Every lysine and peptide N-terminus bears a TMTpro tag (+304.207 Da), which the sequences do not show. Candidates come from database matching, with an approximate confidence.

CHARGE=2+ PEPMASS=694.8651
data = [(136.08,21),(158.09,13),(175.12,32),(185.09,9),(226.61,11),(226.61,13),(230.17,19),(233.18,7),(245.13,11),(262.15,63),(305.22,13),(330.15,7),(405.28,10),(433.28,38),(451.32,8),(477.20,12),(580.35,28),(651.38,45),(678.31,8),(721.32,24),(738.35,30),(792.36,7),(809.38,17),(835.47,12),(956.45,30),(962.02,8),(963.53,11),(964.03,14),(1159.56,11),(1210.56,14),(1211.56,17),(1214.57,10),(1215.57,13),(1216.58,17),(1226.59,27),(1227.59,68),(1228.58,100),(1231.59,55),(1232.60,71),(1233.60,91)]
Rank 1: QFAPSYESR
Conf.: confident
Elemental formula: C56[13C]7H94N14[15N]2O19
Calculated monoisotopic mass: 1387.7057 Da
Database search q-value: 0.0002
Protein: SLIT and NTRK-like protein 2 (Slitrk2, Q810C0)
Species: Mus musculus
Neutral mass: 1387.716 Da
Interpreted peaks: 175.12 (y1) | 262.15 (y2) | 738.35 (y6) | 809.38 (y7) | 956.45 (y8) | 433.28 (b1) | 580.35 (b2) | 651.38 (b3) | 835.47 (b5) | 158.09 (y1-17) | 245.13 (y2-17) | 721.32 (y6-17) | 792.36 (y7-17) | 405.28 (a1) | 477.20 (PSYE internal) | 136.08 (imm. Y) | 305.22 (cleaved tag)

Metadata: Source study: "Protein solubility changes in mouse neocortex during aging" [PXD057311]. This one is from Mus musculus. Sample conditions: run type: fraction series; material: neocortex; fraction: basic pH fraction 64. Proteolysis: trypsin. The fragmentation method was HCD, and the measurements were made on Orbitrap Exploris 480.